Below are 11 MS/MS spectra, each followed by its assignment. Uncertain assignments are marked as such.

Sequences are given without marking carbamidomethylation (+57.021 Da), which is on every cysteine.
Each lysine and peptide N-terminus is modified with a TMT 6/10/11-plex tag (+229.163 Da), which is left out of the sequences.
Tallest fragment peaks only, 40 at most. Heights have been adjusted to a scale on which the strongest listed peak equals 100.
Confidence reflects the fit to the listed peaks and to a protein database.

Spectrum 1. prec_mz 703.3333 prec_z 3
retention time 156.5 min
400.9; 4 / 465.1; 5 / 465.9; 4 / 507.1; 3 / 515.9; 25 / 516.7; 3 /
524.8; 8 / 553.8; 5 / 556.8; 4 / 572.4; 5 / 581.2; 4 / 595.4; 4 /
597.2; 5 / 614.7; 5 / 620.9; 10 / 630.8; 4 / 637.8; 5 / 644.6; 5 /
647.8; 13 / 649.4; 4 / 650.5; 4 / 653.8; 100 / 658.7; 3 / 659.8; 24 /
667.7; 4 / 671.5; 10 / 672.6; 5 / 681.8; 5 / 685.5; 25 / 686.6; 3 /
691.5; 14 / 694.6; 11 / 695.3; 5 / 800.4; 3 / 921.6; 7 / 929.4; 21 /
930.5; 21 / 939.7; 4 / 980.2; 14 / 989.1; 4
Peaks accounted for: [(671.5, "b4"), (672.6, "b4 M+1"), (695.3, "b10^2"), (800.4, "b5"), (929.4, "b6"), (930.5, "b15-H2O^2"), (980.2, "b16-H2O^2"), (989.1, "b16^2")]
Proposed sequence: QLAEEEPM(ox)DTDQGSTVL
Confidence: low

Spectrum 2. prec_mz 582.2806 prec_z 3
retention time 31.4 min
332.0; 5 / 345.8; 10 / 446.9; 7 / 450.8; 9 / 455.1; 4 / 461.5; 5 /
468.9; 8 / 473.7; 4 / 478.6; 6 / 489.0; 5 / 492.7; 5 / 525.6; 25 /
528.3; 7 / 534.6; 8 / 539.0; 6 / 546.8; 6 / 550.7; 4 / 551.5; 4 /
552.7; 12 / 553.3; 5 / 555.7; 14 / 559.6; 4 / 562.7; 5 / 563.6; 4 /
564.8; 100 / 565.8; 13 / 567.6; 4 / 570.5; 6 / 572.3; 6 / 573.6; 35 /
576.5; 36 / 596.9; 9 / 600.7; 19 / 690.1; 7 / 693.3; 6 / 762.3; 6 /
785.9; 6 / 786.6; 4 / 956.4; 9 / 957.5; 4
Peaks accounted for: [(345.8, "b4^2"), (478.6, "y9^2"), (528.3, "y10^2"), (553.3, "b3"), (576.5, "parent-H2O^3"), (596.9, "y11^2"), (762.3, "y7"), (785.9, "b13^2"), (956.4, "y9"), (957.5, "y9 M+1")]
Proposed sequence: AHDHVGHGQSEGER
Confidence: low

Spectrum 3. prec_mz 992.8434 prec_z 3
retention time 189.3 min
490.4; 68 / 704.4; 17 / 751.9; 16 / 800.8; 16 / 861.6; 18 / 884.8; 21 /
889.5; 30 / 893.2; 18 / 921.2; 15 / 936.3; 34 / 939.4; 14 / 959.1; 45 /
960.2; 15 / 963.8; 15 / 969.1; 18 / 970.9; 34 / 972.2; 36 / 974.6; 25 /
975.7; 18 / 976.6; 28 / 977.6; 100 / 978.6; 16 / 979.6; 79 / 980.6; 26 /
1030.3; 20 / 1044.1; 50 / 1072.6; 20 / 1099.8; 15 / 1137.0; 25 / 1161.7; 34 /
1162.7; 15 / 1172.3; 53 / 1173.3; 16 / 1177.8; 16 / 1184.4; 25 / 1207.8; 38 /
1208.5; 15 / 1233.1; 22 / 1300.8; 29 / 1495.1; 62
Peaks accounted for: [(704.4, "y4"), (861.6, "b5-NH3 or b21-H2O^3"), (889.5, "y6"), (959.1, "b14^2"), (976.6, "b6-NH3"), (1044.1, "b16^2"), (1072.6, "b17^2"), (1137.0, "b18^2"), (1172.3, "b19^2"), (1207.8, "b20^2"), (1300.8, "b21^2")]
Proposed sequence: HQHVFDETTLNSFMGLGQAAWK as its M+1 isotope
Confidence: medium

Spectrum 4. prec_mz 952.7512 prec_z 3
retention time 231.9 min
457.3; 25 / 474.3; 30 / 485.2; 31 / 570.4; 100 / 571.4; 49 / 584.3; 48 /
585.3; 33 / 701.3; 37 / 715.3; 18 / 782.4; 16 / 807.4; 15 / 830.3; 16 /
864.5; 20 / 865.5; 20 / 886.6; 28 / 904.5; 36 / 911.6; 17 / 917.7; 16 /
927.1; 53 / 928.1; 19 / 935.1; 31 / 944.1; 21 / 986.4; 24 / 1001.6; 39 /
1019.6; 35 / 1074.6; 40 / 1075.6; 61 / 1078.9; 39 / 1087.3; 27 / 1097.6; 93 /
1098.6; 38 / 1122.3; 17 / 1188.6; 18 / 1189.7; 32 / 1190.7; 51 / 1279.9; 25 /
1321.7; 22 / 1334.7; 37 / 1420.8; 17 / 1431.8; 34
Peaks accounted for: [(457.3, "b2"), (570.4, "b3"), (571.4, "b3 M+1"), (701.3, "y6"), (782.4, "b5"), (911.6, "b6"), (927.1, "b15-H2O^2"), (986.4, "y9"), (1078.9, "b18^2"), (1087.3, "y10"), (1097.6, "b8"), (1098.6, "b8 M+1"), (1122.3, "b19^2"), (1188.6, "y11")]
Proposed sequence: NILPDEGEPTDEETTGDISDSMDF
Confidence: fairly high
Backbone bonds with an ion: 10 of 23

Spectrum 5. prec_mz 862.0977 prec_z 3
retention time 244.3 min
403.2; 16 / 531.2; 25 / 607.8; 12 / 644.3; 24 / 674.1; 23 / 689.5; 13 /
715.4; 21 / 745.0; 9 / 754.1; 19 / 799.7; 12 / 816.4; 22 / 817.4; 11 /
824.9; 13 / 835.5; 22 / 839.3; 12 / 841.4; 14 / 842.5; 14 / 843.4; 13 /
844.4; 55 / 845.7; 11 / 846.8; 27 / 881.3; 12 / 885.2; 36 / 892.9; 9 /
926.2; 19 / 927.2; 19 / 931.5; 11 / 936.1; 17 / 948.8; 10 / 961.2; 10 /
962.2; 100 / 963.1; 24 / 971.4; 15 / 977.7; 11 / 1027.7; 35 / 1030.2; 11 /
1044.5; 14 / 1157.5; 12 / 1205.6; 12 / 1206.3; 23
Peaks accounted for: [(403.2, "y3"), (531.2, "y4"), (644.3, "y5"), (689.5, "b9^2"), (715.4, "y6"), (745.0, "b10-H2O^2"), (754.1, "b10^2"), (816.4, "y7"), (817.4, "y7 M+1"), (835.5, "b11^2"), (881.3, "b5"), (885.2, "b12^2"), (962.2, "b14-H2O^2"), (1027.7, "b15^2"), (1044.5, "b6"), (1157.5, "b7"), (1205.6, "b18^2")]
Proposed sequence: M(ox)DFELYLGYEYVTALQN(deam)LR
Confidence: medium
Not ruled out: M(ox)DFELYLGYEYVTALQ(deam)NLR - very low
Localization is not certain.

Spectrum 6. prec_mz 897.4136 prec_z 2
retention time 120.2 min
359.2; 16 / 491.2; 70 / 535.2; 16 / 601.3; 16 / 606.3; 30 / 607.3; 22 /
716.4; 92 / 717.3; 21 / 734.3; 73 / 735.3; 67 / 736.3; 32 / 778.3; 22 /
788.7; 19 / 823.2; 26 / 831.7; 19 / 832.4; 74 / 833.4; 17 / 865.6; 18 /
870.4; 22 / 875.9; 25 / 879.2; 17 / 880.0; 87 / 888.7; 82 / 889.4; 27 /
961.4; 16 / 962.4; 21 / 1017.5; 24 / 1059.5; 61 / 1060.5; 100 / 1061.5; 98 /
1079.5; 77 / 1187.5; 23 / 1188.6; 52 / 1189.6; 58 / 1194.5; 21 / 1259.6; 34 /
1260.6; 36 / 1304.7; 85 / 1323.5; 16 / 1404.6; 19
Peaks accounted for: [(491.2, "a2"), (535.2, "y6"), (606.3, "y7"), (734.3, "y8"), (832.4, "b5"), (833.4, "y9"), (888.7, "parent-H2O^2"), (889.4, "parent-NH3^2"), (961.4, "b6"), (962.4, "y10"), (1059.5, "y11"), (1060.5, "b7"), (1188.6, "b8"), (1259.6, "b9"), (1404.6, "y14")]
Proposed sequence: CQ(deam)ESPEVQAGSGDSL
Confidence: medium

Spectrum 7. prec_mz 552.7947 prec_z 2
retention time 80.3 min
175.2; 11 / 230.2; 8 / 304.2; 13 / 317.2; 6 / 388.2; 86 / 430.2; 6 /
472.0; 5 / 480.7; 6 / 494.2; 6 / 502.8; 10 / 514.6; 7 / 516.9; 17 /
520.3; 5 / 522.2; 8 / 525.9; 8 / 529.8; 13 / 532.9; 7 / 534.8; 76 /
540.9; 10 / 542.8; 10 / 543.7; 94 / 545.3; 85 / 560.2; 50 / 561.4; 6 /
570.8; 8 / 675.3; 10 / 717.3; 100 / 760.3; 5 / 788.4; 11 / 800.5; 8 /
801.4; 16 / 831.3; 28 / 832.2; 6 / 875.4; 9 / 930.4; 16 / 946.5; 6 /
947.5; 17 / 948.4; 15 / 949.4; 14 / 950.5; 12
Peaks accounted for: [(175.2, "y1"), (317.2, "b1"), (388.2, "y3"), (430.2, "b2"), (543.7, "parent-H2O^2"), (545.3, "b3"), (560.2, "y5"), (561.4, "y5 M+1"), (675.3, "y6"), (717.3, "b5"), (788.4, "y7"), (831.3, "b6"), (832.2, "b6 M+1"), (930.4, "b7")]
Proposed sequence: SLDGDNVR
Confidence: high
Backbone bonds with an ion: 6 of 7

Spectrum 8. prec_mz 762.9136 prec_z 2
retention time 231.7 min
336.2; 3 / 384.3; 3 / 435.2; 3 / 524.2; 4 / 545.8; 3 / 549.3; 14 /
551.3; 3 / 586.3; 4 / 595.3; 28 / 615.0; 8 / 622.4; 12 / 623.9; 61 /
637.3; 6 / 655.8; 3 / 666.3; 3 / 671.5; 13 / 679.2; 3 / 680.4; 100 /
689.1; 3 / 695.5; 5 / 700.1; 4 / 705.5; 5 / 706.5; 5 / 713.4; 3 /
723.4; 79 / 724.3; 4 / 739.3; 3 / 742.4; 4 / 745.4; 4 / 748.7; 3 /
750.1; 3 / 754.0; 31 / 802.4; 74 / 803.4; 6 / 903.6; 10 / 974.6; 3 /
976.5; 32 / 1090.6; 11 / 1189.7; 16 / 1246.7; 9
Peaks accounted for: [(336.2, "y3"), (435.2, "y4"), (549.3, "y5"), (551.3, "b3"), (622.4, "b4"), (695.5, "a5"), (723.4, "b5"), (724.3, "b5 M+1"), (754.0, "parent-H2O^2"), (802.4, "y8"), (803.4, "y8 M+1"), (903.6, "y9"), (974.6, "y10"), (976.5, "b8"), (1090.6, "b9"), (1189.7, "b10"), (1246.7, "b11")]
Proposed sequence: SSFATPGVNVGLF
Confidence: high
Backbone bonds with an ion: 7 of 12

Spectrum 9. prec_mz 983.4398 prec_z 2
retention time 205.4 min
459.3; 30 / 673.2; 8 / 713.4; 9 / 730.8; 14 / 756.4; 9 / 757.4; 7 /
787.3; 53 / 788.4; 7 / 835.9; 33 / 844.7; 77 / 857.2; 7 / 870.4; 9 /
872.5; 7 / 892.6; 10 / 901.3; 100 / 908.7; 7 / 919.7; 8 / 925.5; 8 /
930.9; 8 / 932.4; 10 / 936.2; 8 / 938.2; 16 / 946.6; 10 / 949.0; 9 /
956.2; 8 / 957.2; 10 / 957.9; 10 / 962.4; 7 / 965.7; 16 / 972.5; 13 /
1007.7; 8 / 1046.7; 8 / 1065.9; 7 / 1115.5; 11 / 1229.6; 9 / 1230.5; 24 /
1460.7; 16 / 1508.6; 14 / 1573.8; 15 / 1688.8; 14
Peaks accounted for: [(459.3, "b3"), (756.4, "b6"), (962.4, "y8-H2O"), (1115.5, "b9"), (1230.5, "b10")]
Proposed sequence: GATPAEDDEDNDIDLF
Confidence: fairly high
Backbone bonds with an ion: 4 of 15

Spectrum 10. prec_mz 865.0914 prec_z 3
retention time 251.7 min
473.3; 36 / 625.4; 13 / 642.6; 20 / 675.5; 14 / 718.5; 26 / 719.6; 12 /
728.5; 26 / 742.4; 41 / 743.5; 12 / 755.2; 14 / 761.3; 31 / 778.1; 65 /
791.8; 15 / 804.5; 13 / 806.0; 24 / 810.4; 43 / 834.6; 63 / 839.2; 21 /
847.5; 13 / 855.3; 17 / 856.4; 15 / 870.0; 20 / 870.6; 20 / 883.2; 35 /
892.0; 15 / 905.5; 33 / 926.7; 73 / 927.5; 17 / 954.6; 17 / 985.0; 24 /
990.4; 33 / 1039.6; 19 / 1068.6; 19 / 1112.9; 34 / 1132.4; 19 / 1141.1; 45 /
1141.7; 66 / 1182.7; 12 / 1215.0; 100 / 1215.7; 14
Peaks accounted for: [(642.6, "b9^2"), (728.5, "b11^2"), (742.4, "y6"), (743.5, "y6 M+1"), (778.1, "b12^2"), (834.6, "b13^2"), (855.3, "y7"), (870.0, "b14^2"), (905.5, "b6"), (926.7, "b15^2"), (1039.6, "y9"), (1068.6, "b7"), (1112.9, "b18^2"), (1141.1, "b19^2"), (1182.7, "b8"), (1215.0, "b20^2")]
Proposed sequence: QVGDLYYNTGDVLALDQEGFF
Confidence: fairly high
Backbone bonds with an ion: 12 of 20

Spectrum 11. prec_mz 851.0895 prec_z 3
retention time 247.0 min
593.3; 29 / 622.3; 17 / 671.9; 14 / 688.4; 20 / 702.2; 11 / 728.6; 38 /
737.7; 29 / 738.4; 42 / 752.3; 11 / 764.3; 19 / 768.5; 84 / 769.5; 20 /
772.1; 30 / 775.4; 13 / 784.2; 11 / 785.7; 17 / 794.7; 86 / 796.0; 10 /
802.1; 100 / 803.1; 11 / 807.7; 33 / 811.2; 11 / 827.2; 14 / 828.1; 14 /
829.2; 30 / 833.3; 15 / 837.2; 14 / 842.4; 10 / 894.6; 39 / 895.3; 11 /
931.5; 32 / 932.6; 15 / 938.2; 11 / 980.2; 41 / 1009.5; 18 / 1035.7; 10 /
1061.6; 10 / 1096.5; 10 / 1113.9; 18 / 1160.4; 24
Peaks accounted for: [(671.9, "b11^2"), (728.6, "b12^2"), (764.3, "y7"), (768.5, "b6"), (769.5, "b6 M+1"), (772.1, "b13^2"), (829.2, "b15^2"), (894.6, "b16^2"), (895.3, "y8"), (938.2, "b17^2"), (1009.5, "y10"), (1035.7, "b9"), (1096.5, "y11"), (1160.4, "b21^2")]
Proposed sequence: TVPAAVPGICFLSGGMSEEDATL
Confidence: fairly high
Backbone bonds with an ion: 9 of 22

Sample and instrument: Sample from Rattus norvegicus. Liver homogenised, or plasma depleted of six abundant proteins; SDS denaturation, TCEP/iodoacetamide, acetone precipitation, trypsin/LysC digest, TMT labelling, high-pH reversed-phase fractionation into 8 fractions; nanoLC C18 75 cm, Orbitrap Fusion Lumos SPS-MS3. Sample conditions: strain: Han Wistar (RjHan:WI); time: 12 weeks on diet; diet: CDAA and CSAA animals mixed in one TMT plex. Proteins were cut into peptides with trypsin. Tandem mass spectra were obtained on Orbitrap Fusion Lumos by means of CID fragmentation. Fragment tolerance: 0.5 m/z.